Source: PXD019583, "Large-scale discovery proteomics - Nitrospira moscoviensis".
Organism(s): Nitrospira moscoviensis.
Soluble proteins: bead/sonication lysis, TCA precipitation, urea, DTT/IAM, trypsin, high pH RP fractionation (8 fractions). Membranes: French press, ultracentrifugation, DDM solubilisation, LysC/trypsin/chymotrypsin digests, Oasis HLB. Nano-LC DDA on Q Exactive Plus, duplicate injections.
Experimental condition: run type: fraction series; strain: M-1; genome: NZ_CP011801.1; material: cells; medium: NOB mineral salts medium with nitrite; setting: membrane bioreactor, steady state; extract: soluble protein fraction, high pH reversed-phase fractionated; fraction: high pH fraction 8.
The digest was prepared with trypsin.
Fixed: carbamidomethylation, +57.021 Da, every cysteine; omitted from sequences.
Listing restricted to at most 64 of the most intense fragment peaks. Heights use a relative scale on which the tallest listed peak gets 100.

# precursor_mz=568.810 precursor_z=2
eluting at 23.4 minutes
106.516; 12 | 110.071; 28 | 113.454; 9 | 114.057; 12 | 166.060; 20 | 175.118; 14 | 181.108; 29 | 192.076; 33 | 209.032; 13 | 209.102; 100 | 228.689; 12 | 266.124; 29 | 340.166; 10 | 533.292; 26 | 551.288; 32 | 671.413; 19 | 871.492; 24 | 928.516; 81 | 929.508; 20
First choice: AHGAEAGLLAAR, 90%
PTMs: none
Explained intensity: 67%
Cleavages seen: 5 of 11
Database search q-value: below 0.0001
Neutral mass: 1135.605 Da
Order not shown by the fragments: A4-E5, A6-A11
Identified fragments: 110.071 immonium H; 175.118 y1; 181.108 a2; 209.102 b2; 266.124 b3; 533.292 y11^2+; 671.413 y7; 871.492 y9; 928.516 y10